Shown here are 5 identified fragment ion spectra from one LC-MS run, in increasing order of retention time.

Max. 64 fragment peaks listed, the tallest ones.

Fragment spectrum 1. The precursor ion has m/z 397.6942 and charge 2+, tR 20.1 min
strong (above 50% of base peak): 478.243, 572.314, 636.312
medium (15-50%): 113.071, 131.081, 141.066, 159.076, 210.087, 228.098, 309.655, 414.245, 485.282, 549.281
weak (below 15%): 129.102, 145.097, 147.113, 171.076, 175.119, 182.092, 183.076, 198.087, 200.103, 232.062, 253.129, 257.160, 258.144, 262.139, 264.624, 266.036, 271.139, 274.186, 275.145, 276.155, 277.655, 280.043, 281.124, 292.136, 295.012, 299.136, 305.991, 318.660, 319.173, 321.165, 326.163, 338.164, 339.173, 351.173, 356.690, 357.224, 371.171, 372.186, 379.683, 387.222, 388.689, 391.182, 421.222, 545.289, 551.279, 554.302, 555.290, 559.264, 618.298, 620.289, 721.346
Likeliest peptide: GTSAGM(+15.99)VR (0.99)
Mods: oxidation on M6; Theoretical neutral mass: 793.3752 Da; Cleavages seen: 6 of 7
Assigned peaks:
* 175.119 = y1
* 274.186 = y2
* 421.222 = y3
* 478.243 = y4
* 549.281 = y5
* 275.145 = y5^2
* 636.312 = y6
* 318.660 = y6^2
* 159.076 = b2
* 257.160 = y2-NH3
* 357.224 = y3-CH4SO
* 414.245 = y4-CH4SO
* 485.282 = y5-CH4SO
* 572.314 = y6-CH4SO
* 618.298 = y6-H2O
* 309.655 = y6-H2O^2
* 141.066 = b2-H2O
* 228.098 = b3-H2O
* 299.136 = b4-H2O
* 131.081 = a2
* 388.689 = prec-H2O^2

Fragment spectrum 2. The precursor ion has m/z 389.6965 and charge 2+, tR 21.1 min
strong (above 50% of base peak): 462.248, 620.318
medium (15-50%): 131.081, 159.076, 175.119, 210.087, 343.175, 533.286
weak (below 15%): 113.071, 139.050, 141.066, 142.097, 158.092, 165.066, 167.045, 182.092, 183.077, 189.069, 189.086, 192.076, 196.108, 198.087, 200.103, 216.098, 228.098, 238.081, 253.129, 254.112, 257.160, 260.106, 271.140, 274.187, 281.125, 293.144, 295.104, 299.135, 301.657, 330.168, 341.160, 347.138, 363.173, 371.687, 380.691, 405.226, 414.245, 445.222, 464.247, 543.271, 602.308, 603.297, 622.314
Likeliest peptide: GTSAGMVR (0.99)
Mods: none; Theoretical neutral mass: 777.3803 Da; Cleavages seen: 6 of 7
Assigned peaks:
* 175.119 = y1
* 274.187 = y2
* 405.226 = y3
* 462.248 = y4
* 533.286 = y5
* 620.318 = y6
* 159.076 = b2
* 158.092 = y1-NH3
* 257.160 = y2-NH3
* 445.222 = y4-NH3
* 602.308 = y6-H2O
* 301.657 = y6-H2O^2
* 141.066 = b2-H2O
* 228.098 = b3-H2O
* 299.135 = b4-H2O
* 131.081 = a2
* 380.691 = prec-H2O^2
* 189.069 = internal-GM
* 189.086 = internal-TS
* 198.087 = internal-SAG-H2O
* 216.098 = internal-SAG
* 260.106 = internal-AGM
* 347.138 = internal-SAGM

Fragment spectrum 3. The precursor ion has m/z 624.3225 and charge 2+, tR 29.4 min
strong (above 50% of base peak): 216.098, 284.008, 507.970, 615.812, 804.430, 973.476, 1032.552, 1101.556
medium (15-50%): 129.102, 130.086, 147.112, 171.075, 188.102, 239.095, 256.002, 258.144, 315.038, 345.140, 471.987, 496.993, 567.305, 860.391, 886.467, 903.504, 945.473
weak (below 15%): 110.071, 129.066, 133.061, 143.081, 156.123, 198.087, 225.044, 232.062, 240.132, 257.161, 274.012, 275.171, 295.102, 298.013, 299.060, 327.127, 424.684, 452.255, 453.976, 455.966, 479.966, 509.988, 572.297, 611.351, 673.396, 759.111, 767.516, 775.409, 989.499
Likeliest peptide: NTEVMREIQK (0.99)
Mods: none; Theoretical neutral mass: 1246.6340 Da; Cleavages seen: 8 of 9
Assigned peaks:
* 147.112 = y1
* 275.171 = y2
* 673.396 = y5
* 804.430 = y6
* 903.504 = y7
* 452.255 = y7^2
* 1032.552 = y8
* 567.305 = y9^2
* 216.098 = b2
* 345.140 = b3
* 860.391 = b7
* 973.476 = b8
* 129.102 = y1-H2O
* 130.086 = y1-NH3
* 257.161 = y2-H2O
* 258.144 = y2-NH3
* 886.467 = y7-NH3
* 198.087 = b2-H2O
* 327.127 = b3-H2O
* 188.102 = a2
* 615.812 = prec-NH3^2

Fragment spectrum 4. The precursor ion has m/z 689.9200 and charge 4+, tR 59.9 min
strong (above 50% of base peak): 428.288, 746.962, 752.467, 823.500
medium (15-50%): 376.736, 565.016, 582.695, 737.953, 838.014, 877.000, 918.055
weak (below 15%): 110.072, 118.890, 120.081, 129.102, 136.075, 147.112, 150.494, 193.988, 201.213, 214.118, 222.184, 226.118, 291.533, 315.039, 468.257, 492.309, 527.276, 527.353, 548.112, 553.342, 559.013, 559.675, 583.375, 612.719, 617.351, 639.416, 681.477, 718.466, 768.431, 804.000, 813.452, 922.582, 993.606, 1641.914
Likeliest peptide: TKKPRELVLVIGTGISAAVAPQVPALK (0.90)
Mods: none; Theoretical neutral mass: 2755.6688 Da; Cleavages seen: 10 of 26
Assigned peaks:
* 147.112 = y1
* 428.288 = y4
* 527.353 = y5
* 752.467 = y7
* 376.736 = y7^2
* 823.500 = y8
* 993.606 = y10
* 639.416 = b11^2
* 746.962 = b14^2
* 565.016 = b16^3
* 918.055 = b18^2
* 129.102 = y1-H2O
* 737.953 = b14-H2O^2
* 838.014 = b16-H2O^2
* 226.118 = internal-PQ

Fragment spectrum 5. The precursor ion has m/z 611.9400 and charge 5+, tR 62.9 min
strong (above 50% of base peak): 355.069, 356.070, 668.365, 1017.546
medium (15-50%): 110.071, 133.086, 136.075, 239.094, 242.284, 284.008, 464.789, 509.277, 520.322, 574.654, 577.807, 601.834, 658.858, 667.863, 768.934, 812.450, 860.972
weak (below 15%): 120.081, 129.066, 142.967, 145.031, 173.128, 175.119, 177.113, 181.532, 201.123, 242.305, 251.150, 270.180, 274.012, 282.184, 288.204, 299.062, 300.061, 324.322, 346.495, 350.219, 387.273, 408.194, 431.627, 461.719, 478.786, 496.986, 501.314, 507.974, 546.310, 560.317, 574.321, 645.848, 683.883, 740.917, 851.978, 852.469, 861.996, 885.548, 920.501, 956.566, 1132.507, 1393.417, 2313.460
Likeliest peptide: LSVLHIHGVYTNPSGIVLHPAGYQNVLR selected as M+1 (0.90)
Mods: none; Theoretical neutral mass: 3053.6563 Da; Cleavages seen: 14 of 27
Assigned peaks:
* 175.119 = y1
* 288.204 = y2
* 387.273 = y3
* 501.314 = y4
* 920.501 = y8
* 1017.546 = y9
* 509.277 = y9^2
* 577.807 = y10^2
* 683.883 = y12^2
* 768.934 = y14^2
* 812.450 = y15^2
* 860.972 = y16^2
* 574.321 = y16^3
* 201.123 = b2
* 956.566 = b9
* 478.786 = b9^2
* 560.317 = b10^2
* 667.863 = b12^2
* 851.978 = y16-H2O^2
* 852.469 = y16-NH3^2
* 282.184 = b3-H2O
* 601.834 = b11-H2O^2
* 658.858 = b12-H2O^2
* 173.128 = a2
* 129.066 = internal-AG
* 251.150 = internal-LH
* 270.180 = internal-GIV
* 350.219 = internal-VLH
* 110.071 = Imm-H
* 136.075 = Imm-Y
* 574.654 = y16^3 iso1
* 668.365 = b12^2 iso1

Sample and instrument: The analysed material came from Homo sapiens. Proteins were digested with trypsin. Note that fragmentation was by HCD.